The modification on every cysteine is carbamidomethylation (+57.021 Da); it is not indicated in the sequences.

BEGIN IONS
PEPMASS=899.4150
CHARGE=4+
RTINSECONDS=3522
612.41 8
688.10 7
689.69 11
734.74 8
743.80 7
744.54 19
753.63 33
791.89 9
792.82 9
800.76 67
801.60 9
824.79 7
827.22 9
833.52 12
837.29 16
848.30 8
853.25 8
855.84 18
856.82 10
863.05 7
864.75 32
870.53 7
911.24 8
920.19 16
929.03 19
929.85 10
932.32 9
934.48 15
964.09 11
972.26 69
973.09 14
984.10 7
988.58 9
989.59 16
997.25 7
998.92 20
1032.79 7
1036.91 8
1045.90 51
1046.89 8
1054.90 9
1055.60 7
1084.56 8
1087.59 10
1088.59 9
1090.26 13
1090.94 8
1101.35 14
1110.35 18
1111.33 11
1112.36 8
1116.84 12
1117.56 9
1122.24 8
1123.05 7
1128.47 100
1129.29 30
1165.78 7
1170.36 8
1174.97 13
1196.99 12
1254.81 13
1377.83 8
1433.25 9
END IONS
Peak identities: 612.41 y5; 744.54 y13++; 800.76 y14++; 864.75 y15++; 929.03 y16++; 972.26 y17++; 1045.90 y18++; 1174.97 y20++; 837.29 y21+++; 1433.25 y24++; 1090.26 y27+++; 1128.47 y28+++; 1054.90 b17++; 1377.83 b23++; 1116.84 b28+++
Rank 1: VLNCDKQEVCEEFSQQLNSN[Deamidated]GCITQQVHTK, 0.35; else VLN[Deamidated]CDKQEVCEEFSQQLNSNGCITQQVHTK, 0.15; else VLNCDKQEVCEEFSQ[Deamidated]QLNSNGCITQQVHTK, 0.15; else VLNCDKQ[Deamidated]EVCEEFSQQLNSNGCITQQVHTK, 0.10; else another sequence or form, 0.25
The fragments leave the site open.
Neutral mass: 3593.631 Da

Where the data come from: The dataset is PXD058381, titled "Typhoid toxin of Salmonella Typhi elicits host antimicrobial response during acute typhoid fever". The sample originates from Homo sapiens. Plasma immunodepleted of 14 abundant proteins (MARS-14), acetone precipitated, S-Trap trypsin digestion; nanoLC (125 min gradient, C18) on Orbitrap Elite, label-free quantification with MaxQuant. The sample: material: blood plasma, immunodepleted of 14 abundant proteins. Protease used: trypsin. Peptides were fragmented with CID and the spectra were recorded on LTQ Orbitrap Elite. Fragment tolerance: 0.5 m/z.